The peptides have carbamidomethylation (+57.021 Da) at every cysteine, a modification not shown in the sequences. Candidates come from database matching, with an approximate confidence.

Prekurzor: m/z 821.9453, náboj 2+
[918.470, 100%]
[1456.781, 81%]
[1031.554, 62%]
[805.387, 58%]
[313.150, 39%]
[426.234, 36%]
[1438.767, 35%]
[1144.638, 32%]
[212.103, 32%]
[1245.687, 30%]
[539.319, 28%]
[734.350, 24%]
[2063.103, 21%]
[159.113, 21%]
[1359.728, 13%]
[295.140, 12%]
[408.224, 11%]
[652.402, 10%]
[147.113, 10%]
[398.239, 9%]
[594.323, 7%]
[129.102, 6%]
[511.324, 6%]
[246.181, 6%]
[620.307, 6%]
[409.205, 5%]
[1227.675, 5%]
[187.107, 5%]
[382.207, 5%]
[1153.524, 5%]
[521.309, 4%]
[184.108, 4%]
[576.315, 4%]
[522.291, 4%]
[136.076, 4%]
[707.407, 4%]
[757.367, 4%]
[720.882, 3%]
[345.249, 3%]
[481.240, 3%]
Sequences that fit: {"SVPNTLIIANCDVVK": "near certain"}
PTMs: only the fixed ones | Elemental formula: C71H123N19O23S | Precursor error: +0.0 ppm | Explained intensity: 89% | Bond coverage: 12 of 14 | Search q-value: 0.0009 | Precursor neutral mass: 1641.876 Da | Order not fixed by the main ion series: S1-V2, C11-D12
Assignments:
918.470 y8
1456.781 y13
1031.554 y9
805.387 y7
313.150 int PNT
426.234 int PNTL
1438.767 y13-H2O
1144.638 y10
212.103 int PN
1245.687 y11
539.319 int PNTLI
734.350 y6
159.113 a2
1359.728 y12
295.140 int PNT-H2O
652.402 int PNTLII
147.113 y1
594.323 b6-H2O
129.102 y1-H2O
246.181 y2
620.307 y5
1227.675 y11-H2O
187.107 b2
184.108 int PN-CO
707.407 b7-H2O
345.249 y3
481.240 b5-H2O

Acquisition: Species of origin: Nicotiana benthamiana. The sample: material: leaf nuclear fractions and isolated Cajal bodies; extract: fluorescence-activated sorted nuclei and particles, crosslink reversed; method: label-free, Orbitrap Exploris 480, top20 HCD; pooled peak list. Digestion enzyme: trypsin. Fragment m/z values are singly charged equivalents where a charge could be assigned, and as recorded otherwise.